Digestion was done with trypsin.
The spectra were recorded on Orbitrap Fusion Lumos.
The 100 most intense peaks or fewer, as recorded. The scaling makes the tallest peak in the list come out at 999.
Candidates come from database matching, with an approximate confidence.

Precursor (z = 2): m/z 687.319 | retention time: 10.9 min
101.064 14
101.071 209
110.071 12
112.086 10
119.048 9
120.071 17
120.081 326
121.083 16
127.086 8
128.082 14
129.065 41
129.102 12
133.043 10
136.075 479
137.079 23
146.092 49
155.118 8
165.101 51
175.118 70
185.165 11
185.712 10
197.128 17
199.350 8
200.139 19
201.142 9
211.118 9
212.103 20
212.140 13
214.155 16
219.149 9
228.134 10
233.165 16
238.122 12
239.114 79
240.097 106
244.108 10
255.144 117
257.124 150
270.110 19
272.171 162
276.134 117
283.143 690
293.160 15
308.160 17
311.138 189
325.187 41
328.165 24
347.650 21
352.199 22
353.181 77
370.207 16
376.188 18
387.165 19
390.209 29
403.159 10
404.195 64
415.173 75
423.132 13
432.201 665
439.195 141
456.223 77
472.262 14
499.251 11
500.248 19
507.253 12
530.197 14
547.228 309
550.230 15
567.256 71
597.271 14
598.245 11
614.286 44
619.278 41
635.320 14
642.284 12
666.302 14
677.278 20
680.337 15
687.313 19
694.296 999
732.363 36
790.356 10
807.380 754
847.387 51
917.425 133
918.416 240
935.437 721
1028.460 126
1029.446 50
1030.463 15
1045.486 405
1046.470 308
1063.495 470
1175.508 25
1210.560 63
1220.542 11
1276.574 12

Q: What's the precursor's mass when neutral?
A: A neutral mass of 1372.623 Da follows from (m/z − 1.00728) × 2.

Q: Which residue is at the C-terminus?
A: It is arginine (R).

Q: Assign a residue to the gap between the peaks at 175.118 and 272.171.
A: Gap 97.053: proline (P), residue mass 97.053.

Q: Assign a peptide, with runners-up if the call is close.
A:
#1 YFQQIFDC(cam)PR (prob. 0.99)

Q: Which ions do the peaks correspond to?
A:
101.071 → Imm-Q
112.086 → Imm-R-17
120.081 → Imm-F
121.083 → Imm-F 13C
133.043 → Imm-C(cam)
136.075 → Imm-Y
137.079 → Imm-Y 13C
175.118 → y(1)
255.144 → y(2)-17
257.124 → internal QQ
272.171 → y(2)
276.134 → internal FQ
283.143 → a(2)
311.138 → b(2)
347.650 → y(5)^2
370.207 → internal QQI
376.188 → internal IFD
404.195 → y(6)^2
415.173 → y(3)-17
423.132 → internal FDC(cam)
432.201 → y(3)
439.195 → b(3)
530.197 → y(4)-17
547.228 → y(4)
550.230 → b(4)-17
567.256 → b(4)
597.271 → y(9)-17^2
680.337 → b(5)
687.313 → precursor^2
694.296 → y(5)
790.356 → y(6)-17
807.380 → y(6)
917.425 → y(7)-18
918.416 → y(7)-17
935.437 → y(7)
1045.486 → y(8)-18
1046.470 → y(8)-17
1063.495 → y(8)
1210.560 → y(9)

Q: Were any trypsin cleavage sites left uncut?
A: The peptide contains none.